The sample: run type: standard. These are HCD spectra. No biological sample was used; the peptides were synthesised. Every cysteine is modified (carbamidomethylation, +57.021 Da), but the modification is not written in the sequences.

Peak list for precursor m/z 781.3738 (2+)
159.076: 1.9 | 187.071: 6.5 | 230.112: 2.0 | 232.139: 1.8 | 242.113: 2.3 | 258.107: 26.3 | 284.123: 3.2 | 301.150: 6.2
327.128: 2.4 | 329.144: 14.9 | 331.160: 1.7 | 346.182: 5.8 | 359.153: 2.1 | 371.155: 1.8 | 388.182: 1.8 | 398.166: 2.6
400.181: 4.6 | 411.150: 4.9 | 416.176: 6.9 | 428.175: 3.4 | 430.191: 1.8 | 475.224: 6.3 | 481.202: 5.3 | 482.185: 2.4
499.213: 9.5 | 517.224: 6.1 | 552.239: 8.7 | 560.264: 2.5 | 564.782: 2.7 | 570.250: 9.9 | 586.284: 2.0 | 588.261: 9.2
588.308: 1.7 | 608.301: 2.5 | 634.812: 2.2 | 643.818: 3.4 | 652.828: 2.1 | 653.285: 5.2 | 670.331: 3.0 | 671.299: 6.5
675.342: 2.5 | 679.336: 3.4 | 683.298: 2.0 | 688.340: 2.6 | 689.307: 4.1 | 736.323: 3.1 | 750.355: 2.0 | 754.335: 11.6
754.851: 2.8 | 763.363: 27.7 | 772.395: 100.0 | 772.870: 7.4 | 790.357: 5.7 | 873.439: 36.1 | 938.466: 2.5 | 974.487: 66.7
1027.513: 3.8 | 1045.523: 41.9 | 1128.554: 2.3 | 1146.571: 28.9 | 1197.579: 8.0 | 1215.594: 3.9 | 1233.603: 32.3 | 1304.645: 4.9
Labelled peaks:
ion	m/z
y2+ +GR	232.139
y3+ +N	346.182
y4+ +E	475.224
y5+ +L	588.308
y6+ +S	675.342
y7+ +P	772.395
y8+ +T	873.439
y9+ +T	974.487
y10+ +A	1045.523
y11+ +T	1146.571
y12+ +S	1233.603
y13+ +A	1304.645
y13++	652.828
y14++ +A	688.340
b2+ +GE	187.071
b3+ +A	258.107
b4+ +A	329.144
b5+ +S	416.176
b6+ +T	517.224
b7+ +A	588.261
b8+ +T	689.307
b9+ +T	790.357
y10-H2O+	1027.513
y11-H2O+	1128.554
y11-H2O++	564.782
y12-H2O+	1215.594
y12-H2O++	608.301
y13-H2O++	643.818
y14-H2O++	679.336
b5-H2O+	398.166
b6-H2O+	499.213
b7-H2O+	570.250
b8-H2O+	671.299
a2+	159.076
a3+	230.112
a4+	301.150
a5+	388.182
a7+	560.264
AAST internal	331.160
EAAS internal	359.153
Sequence: GEAASTATTPSLENGR
Posterior probability: 99%
Formula: C62H104N20O27
Precursor mass error: -3.2 ppm
Residues the ladder does not order: G1-E2, G15-R16